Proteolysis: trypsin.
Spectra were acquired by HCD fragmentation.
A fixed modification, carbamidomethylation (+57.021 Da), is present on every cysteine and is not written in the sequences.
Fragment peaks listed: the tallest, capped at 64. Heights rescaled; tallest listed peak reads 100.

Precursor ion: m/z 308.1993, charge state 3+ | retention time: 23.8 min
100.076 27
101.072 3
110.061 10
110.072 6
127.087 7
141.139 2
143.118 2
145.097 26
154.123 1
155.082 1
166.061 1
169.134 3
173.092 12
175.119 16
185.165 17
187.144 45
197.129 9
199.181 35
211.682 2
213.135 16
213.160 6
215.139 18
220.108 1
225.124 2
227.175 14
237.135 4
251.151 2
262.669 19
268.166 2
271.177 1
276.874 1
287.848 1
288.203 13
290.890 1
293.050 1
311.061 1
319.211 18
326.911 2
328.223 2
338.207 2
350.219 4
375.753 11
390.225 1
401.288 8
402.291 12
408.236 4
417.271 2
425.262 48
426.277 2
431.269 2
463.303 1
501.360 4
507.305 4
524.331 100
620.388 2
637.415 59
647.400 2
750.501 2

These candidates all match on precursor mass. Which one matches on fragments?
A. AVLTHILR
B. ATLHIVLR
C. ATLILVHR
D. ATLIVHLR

ATLIVHLR, candidate D.

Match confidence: 0.99
Interpreted peaks:
- 110.072: imm. H
- 145.097: a2+
- 155.082: b2-H2O+
- 173.092: b2+
- 175.119: y1+
- 185.165: int IV-CO
- 187.144: int TL-CO
- 197.129: int TL-H2O
- 199.181: int LI-CO
- 213.135: y3++
- 213.160: int IV
- 215.139: int TL
- 227.175: int LI
- 237.135: int VH
- 251.151: int HL
- 262.669: y4++
- 268.166: b3-H2O+
- 271.177: y2-NH3+
- 288.203: y2+
- 319.211: y5++
- 328.223: int TLI
- 350.219: int IVH
- 375.753: y6++
- 408.236: y3-NH3+
- 417.271: y7-H2O++
- 425.262: y3+
- 426.277: y7++
- 463.303: int LIVH
- 507.305: y4-NH3+
- 524.331: y4+
- 620.388: y5-NH3+
- 637.415: y5+
- 750.501: y6+